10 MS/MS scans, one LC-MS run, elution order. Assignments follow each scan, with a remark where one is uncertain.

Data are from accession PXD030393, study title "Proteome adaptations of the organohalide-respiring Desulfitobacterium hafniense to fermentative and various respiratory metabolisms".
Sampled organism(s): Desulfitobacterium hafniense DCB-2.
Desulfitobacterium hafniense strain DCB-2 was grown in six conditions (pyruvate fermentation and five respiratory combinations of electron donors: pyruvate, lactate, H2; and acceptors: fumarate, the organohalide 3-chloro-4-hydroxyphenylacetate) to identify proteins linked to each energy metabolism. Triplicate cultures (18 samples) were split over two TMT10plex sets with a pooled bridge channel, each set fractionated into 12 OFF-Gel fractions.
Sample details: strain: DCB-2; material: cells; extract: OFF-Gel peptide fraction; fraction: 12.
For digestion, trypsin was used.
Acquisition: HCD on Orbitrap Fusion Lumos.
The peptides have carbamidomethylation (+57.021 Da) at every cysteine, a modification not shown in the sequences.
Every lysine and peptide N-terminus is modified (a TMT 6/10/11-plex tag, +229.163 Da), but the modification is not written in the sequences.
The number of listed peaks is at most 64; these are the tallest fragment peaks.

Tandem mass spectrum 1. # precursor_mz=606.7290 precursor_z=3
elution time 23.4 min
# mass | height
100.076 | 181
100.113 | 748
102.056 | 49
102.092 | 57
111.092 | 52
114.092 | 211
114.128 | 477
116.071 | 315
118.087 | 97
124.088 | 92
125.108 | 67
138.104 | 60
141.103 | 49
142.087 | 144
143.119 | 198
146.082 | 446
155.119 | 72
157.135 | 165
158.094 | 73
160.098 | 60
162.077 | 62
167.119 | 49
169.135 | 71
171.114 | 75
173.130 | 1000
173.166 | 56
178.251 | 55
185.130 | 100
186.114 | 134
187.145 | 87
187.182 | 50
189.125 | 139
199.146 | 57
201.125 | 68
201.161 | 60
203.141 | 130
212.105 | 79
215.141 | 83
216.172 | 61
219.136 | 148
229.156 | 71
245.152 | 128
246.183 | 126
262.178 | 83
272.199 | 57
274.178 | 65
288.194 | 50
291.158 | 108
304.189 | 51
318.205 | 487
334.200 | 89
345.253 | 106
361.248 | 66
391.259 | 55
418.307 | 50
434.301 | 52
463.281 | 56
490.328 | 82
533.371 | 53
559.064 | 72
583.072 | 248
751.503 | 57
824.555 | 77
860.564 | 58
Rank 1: not identified

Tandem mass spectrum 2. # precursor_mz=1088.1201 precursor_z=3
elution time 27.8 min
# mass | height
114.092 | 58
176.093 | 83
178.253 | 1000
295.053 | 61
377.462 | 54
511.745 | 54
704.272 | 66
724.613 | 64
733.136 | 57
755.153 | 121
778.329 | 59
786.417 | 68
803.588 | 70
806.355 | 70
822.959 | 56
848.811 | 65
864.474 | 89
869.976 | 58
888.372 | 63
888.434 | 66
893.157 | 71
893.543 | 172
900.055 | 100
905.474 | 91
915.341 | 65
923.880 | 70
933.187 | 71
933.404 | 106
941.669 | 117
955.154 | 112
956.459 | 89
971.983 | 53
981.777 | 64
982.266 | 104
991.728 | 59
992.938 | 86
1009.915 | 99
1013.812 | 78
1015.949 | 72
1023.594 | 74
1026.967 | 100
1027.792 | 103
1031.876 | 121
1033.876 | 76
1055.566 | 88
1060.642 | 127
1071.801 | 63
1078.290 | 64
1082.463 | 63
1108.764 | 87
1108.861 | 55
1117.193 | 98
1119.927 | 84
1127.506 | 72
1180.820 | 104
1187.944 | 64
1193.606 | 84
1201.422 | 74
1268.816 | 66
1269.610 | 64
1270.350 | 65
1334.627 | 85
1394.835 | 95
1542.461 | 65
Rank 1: no reliable match

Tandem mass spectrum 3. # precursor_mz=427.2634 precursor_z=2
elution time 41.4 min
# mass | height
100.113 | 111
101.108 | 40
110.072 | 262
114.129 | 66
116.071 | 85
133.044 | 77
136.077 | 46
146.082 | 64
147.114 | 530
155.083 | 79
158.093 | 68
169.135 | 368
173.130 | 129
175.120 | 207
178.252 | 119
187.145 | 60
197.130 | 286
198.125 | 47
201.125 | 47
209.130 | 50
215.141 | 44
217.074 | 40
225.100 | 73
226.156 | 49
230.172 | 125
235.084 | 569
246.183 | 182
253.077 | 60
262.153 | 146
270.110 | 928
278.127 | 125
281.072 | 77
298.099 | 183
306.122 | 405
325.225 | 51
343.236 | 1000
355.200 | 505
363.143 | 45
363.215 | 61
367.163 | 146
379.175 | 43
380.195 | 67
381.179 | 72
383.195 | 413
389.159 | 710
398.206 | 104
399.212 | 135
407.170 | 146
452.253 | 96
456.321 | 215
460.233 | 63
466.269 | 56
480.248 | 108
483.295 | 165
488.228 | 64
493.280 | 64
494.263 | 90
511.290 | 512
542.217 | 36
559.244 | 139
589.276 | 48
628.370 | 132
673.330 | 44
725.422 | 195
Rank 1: none found

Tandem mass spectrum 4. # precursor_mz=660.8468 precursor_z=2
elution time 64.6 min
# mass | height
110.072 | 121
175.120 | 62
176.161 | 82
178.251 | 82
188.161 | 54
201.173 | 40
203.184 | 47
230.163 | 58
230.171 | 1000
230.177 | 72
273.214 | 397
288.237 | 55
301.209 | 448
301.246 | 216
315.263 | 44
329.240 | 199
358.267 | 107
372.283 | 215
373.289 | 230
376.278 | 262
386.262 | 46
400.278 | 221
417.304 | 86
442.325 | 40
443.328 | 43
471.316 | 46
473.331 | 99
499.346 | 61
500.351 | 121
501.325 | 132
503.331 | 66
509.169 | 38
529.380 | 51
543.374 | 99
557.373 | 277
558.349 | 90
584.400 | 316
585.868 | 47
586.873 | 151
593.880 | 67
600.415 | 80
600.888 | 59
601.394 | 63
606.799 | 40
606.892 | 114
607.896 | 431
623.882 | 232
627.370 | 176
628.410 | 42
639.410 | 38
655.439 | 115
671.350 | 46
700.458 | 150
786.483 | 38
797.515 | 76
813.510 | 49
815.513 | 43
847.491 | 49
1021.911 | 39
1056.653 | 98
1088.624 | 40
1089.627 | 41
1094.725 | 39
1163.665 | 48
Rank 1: not identified

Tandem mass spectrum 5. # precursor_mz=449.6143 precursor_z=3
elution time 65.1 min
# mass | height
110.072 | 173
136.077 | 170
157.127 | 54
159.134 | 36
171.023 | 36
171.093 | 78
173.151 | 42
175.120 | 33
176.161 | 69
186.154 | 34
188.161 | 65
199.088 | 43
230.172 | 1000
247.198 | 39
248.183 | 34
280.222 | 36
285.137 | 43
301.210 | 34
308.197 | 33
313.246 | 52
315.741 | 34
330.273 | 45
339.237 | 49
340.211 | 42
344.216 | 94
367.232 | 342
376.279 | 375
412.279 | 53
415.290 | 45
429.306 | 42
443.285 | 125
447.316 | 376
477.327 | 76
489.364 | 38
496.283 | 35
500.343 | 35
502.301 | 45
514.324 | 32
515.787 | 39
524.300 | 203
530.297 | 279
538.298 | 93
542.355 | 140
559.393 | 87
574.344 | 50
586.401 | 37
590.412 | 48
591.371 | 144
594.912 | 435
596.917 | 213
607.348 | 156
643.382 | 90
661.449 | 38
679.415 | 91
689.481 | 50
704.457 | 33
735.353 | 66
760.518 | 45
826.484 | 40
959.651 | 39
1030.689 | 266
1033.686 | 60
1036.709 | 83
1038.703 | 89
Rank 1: HYLINTK
How sure: 90%
Annotated peaks:
- H immonium, 110.072
- Y immonium, 136.077
- cleaved tag, 230.172
- a1+, 339.237
- y4-NH3++, 344.216
- b1+, 367.232
- y1+, 376.279
- y2+, 477.327
- a2+, 502.301
- b2+, 530.297
- y3-NH3+, 574.344
- y3+, 591.371
- b3+, 643.382
- y4+, 704.457

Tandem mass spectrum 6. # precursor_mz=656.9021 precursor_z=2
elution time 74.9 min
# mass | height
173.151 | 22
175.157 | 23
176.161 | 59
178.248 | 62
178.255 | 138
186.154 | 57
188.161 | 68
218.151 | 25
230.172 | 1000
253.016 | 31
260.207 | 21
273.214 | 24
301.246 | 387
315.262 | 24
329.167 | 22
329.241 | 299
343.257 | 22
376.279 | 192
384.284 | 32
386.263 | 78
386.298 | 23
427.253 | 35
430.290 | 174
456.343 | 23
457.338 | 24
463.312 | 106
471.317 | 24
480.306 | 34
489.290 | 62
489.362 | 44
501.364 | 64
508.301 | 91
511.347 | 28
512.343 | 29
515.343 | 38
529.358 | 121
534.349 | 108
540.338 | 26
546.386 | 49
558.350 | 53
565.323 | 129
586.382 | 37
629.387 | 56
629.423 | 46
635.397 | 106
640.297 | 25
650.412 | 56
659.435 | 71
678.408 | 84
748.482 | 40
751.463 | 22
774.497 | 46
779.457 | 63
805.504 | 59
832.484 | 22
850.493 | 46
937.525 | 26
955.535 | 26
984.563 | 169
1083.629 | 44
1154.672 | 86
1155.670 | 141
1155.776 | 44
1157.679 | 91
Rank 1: no confident match

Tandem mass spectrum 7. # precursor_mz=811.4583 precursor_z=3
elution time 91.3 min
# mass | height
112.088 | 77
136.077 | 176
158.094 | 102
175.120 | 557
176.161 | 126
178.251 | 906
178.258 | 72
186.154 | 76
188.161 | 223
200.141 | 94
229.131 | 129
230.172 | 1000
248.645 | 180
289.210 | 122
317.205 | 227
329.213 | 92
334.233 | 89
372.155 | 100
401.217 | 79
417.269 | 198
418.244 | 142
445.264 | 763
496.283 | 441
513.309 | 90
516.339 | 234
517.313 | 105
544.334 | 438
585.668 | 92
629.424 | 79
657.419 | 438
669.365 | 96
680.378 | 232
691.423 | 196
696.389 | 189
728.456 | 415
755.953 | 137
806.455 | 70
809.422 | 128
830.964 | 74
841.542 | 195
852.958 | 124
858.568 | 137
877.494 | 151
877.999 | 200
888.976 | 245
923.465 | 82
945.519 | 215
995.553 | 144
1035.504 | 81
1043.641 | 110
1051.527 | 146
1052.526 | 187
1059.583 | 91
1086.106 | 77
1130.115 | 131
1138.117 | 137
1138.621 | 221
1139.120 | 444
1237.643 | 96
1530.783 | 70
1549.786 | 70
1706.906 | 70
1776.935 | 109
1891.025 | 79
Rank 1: not identified

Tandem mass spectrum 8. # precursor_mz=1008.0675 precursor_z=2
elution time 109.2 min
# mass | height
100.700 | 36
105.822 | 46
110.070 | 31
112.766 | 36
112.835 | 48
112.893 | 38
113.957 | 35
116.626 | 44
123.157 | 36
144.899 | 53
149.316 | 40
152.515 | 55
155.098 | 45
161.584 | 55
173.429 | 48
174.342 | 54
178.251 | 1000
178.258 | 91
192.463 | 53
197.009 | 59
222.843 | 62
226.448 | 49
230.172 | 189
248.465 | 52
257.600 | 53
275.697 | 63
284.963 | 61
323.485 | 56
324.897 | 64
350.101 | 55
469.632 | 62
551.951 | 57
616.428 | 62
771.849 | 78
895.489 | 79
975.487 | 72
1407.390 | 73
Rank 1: not identified

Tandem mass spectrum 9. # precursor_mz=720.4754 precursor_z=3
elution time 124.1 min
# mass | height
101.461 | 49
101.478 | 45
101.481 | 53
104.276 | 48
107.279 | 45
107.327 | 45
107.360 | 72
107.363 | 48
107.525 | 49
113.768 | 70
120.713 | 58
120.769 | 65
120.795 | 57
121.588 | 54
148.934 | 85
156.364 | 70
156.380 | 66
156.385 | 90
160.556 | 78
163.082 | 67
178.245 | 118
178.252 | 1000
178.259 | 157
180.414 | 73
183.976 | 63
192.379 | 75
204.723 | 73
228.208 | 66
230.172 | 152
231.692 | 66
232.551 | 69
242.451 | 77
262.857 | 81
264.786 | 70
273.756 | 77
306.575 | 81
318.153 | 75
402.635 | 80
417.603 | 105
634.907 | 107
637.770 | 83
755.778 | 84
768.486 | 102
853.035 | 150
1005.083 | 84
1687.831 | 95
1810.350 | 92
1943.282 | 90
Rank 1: unknown

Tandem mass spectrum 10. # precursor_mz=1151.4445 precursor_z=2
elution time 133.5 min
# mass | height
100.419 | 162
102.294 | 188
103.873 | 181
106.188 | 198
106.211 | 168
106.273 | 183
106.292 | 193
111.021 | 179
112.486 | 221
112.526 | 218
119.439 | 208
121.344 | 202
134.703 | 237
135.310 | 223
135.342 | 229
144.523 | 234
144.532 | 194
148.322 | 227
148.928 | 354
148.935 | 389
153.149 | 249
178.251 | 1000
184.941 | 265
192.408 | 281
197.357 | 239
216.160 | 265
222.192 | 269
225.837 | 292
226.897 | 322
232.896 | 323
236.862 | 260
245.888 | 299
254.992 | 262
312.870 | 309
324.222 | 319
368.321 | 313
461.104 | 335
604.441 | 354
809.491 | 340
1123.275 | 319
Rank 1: unidentified